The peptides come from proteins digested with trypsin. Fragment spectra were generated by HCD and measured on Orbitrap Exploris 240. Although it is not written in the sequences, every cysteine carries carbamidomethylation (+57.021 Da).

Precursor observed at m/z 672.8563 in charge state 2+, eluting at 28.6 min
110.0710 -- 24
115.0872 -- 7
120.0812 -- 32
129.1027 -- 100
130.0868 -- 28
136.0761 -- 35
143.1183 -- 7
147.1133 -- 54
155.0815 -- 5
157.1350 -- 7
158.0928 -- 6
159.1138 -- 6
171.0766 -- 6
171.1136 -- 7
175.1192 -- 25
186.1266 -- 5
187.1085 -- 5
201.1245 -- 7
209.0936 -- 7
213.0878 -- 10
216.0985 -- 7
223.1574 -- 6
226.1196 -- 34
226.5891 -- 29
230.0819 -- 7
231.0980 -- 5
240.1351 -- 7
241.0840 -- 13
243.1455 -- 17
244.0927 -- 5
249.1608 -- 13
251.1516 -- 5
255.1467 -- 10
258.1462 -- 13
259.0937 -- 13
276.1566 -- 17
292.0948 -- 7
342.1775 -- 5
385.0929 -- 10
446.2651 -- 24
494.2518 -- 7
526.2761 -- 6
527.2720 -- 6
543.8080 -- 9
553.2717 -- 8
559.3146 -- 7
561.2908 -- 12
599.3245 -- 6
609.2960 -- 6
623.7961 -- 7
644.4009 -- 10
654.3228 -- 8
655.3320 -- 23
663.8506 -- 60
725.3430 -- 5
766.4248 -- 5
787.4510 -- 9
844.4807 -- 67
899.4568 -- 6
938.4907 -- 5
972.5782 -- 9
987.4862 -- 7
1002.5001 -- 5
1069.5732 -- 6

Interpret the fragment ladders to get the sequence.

The precursor's neutral mass is 1343.698 Da, given m/z 672.8563 and charge 2+.

y ladder, read from the C-terminal end, beginning with water plus a proton (19.018):
y1 147.1133: +128.0955 = K
y2 276.1566: +129.0433 = E
y4 446.2651: +170.1085 = a gap (could be A + V, or G + L/I, in either order)
y5 561.2908: +115.0257 = D
y7 787.4510: +226.1602 = possibly L/I + L/I
y8 844.4807: +57.0297 = G
y9 972.5782: +128.0975 = K
What is left from the last y ion to MH+: 372.13 = a gap (residues unknown)

b fragments, read from the N-terminus, starting with one proton (1.007):
b2 259.0937: +258.0864 = possibly E + E
b ion 899.4568: +640.3631 = a gap (residues unknown)

Across the two ladders, b 259.0937 to the complement of y 972.5782: 114.04 = N

That gives [258.0864]NKG[226.1602]D[170.1085]EK; these steps do not settle the rest.

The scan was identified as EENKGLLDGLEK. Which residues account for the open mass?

258.0864 = EE (calculated 258.085)
226.1602 = LL (calculated 226.168)
170.1085 = GL (calculated 170.106)
Whole peptide: calculated 1343.693 Da, measured 1343.698.

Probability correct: 99%
Assignments: 129.1027 y1-H2O, 130.0868 y1-NH3, 147.1133 y1, 231.0980 a2, 241.0840 b2-H2O, 258.1462 y2-H2O, 259.0937 b2, 276.1566 y2, 446.2651 y4, 526.2761 b10-H2O 2+, 543.8080 y10 2+, 561.2908 y5, 599.3245 y11-H2O 2+, 663.8506 prec-H2O 2+, 787.4510 y7, 844.4807 y8, 899.4568 b8, 972.5782 y9